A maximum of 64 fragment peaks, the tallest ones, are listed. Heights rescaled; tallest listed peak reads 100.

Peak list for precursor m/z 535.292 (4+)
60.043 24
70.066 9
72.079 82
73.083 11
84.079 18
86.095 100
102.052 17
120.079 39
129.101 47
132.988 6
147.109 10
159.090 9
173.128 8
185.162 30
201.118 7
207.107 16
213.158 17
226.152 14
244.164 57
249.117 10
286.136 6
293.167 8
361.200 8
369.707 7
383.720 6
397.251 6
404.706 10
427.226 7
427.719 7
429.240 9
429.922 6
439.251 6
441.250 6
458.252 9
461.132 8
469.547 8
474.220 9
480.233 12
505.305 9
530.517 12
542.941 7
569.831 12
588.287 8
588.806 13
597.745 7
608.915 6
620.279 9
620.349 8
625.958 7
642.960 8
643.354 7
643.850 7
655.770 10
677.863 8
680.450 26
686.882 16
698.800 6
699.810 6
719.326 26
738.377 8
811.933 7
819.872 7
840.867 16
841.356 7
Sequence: IKFETFSFEETVAVLHLK
Certainty: 90%
PTMs: none
Calculated monoisotopic mass: 2137.1459 Da
Share of listed intensity explained: 45%
Bond coverage: 6 of 17
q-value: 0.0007
Neutral mass: 2137.139 Da
Residues the ladder does not order: I1-F6, E10-V12, A13-L15, H16-K18
Marked peaks: immonium L/I 86.095; immonium V 72.079; y1-H2O+ 129.101; immonium F 120.079; y6+ 680.450; immonium S 60.043; y12++ 686.882; y10++ 569.831; immonium V isotope 73.083; y11+++ 429.240; y12+++ 458.252; y9++ 505.305; y12-H2O++ 677.863; y11++ isotope 643.850; y11++ 643.354; b7++ 427.226; y3+ 397.251

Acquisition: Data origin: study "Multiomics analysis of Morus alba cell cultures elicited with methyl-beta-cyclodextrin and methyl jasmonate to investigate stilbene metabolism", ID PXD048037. Sample origin: Morus alba. The digest was prepared with trypsin. Instrument and fragmentation method: 6550 iFunnel Q-TOF LC/MS, CID.